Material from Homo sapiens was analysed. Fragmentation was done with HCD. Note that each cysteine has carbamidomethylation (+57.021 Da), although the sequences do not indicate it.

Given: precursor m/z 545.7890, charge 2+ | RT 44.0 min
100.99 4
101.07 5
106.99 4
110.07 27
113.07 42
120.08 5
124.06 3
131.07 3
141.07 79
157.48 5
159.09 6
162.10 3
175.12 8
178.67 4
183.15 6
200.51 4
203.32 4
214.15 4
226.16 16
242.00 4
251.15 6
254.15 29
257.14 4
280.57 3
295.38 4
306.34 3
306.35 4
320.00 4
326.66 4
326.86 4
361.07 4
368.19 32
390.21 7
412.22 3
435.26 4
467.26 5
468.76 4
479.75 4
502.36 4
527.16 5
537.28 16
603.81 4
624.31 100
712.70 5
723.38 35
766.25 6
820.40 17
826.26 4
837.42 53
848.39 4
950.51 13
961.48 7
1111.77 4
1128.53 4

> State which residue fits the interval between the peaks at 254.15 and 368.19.
The match is asparagine (N): gap 114.04, residue mass 114.04.

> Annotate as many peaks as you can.
| m/z | ion |
|---|---|
| 624.31 | y5+ |
| 141.07 | b1+ |
| 837.42 | y7+ |
| 113.07 | a1+ |
| 723.38 | y6+ |
| 368.19 | b3+ |
| 254.15 | b2+ |
| 820.40 | y7-NH3+ |
| 537.28 | y4+ |
| 226.16 | a2+ |
| 950.51 | y8+ |
| 175.12 | y1+ |
| 390.21 | y3+ |
| 467.26 | b4+ |
| 120.08 | Imm-F |

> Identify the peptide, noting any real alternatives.
[Carbamyl]-PLNVSFTNR (confidence 0.99)

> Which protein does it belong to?
Myc proto-oncogene protein (MYC, P01106), residues 17 to 25.

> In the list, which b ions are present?
b1, b2, b3 and b4.

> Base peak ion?
m/z 624.31 represents y5+, namely the last 5 residues (SFTNR), charge 1+.

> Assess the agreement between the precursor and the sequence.
Compared with the calculated m/z (545.7856), the error amounts to +6.2 ppm.